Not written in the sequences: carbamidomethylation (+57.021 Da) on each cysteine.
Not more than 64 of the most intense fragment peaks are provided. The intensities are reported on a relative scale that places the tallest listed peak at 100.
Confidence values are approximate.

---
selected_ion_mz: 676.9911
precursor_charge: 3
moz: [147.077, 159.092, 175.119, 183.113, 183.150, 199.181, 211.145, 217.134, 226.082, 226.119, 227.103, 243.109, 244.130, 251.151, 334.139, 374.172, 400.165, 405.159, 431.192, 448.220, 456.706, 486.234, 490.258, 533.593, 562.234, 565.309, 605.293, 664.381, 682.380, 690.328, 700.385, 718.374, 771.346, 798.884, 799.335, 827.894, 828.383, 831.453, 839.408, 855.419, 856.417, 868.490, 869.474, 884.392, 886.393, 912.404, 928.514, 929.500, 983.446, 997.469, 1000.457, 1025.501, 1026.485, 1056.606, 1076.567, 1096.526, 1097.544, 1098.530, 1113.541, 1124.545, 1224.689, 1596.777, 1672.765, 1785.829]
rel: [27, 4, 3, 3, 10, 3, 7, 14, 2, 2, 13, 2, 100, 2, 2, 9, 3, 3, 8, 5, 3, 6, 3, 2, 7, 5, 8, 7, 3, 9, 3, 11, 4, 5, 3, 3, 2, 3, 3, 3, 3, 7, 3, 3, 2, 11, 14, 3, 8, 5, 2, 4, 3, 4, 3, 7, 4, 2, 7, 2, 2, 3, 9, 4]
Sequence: LPFCQEHLAKPFEGMPQ
Match confidence: highly likely, 90%
PTMs: only the fixed ones
Molecular formula: C92H137N23O25S2
Precursor error: -4.1 ppm
Explained intensity: 49%
Cleavages seen: 5 of 16
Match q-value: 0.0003
Source protein: CENP-V/GFA domain-containing protein (SMACR_06573, A0A8S8ZSD7)
Precursor neutral mass: 2027.951 Da
Stretches of unproven order: L1-P2, F3-H7, L8-A9, K10-M15
Matched peaks: 244.13 = y2, 147.08 = y1, 227.10 = y2-NH3, 912.40 = b7, 183.15 = a2, 374.17 = internal PFE, 431.19 = internal PFEG, 562.23 = internal PFEGM, 1096.53 = b9, 211.15 = b2, 456.71 = b7(2+), 405.16 = internal PFC, 251.15 = internal HL, 334.14 = internal FEG, 226.12 = y2-H2O

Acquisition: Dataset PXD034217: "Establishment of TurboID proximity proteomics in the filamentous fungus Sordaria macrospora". The analysed material came from Sordaria macrospora. Recorded for this sample: material: mycelium; medium: Sordaria Westergaard's medium with 50 nM biotin and 40 mg/L arginine; time: 4 days growth; treatment: biotin boost 10 µM, 30 min; extract: biotin affinity purification (Strep-Tactin). Cleaved with trypsin. Spectra were acquired on Q Exactive HF. Processing: isotope clusters collapsed and converted to charge 1; other peaks left as measured.